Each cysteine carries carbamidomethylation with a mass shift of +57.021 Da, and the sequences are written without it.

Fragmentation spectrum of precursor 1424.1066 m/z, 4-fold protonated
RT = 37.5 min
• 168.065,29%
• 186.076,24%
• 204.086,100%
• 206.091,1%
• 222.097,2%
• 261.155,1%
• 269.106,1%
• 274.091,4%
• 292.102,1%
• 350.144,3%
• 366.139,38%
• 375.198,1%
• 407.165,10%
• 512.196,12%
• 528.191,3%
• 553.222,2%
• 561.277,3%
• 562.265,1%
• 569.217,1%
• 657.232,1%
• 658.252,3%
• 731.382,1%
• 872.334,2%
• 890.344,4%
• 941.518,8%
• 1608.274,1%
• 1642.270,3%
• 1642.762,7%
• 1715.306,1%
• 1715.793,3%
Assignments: none
Match: no reliable match
Observed mass: 5692.397 Da

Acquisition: Enzyme: trypsin. Which fragmentation method? HCD.